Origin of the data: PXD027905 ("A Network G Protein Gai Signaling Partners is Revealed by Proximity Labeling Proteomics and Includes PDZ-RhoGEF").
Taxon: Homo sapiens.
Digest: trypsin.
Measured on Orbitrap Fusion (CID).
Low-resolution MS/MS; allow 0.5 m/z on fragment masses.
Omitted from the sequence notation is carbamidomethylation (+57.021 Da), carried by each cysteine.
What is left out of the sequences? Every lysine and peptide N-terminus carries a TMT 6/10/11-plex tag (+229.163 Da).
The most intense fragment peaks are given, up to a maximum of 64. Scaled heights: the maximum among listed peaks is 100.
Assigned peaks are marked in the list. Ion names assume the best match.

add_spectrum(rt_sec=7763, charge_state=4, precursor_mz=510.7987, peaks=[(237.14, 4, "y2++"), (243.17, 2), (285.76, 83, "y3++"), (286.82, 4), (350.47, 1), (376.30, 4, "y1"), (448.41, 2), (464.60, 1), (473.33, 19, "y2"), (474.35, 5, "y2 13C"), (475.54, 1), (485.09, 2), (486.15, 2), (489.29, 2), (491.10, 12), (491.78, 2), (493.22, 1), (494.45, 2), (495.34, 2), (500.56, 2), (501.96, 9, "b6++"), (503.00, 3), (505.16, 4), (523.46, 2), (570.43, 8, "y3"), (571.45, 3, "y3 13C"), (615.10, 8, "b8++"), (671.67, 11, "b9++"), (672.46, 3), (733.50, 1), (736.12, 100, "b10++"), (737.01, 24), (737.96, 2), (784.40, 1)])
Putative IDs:
  LSCFHQLLLEPPK 99%
Elemental formula: C89[13C]8H156N20[15N]2O23S | Monoisotopic mass: 2039.1643 Da | Error: +0.7 ppm | Protein: Serine/threonine-protein phosphatase 6 regulatory subunit 1 (PPP6R1, Q9UPN7) | Protein's organism: Homo sapiens | Neutral mass: 2039.166 Da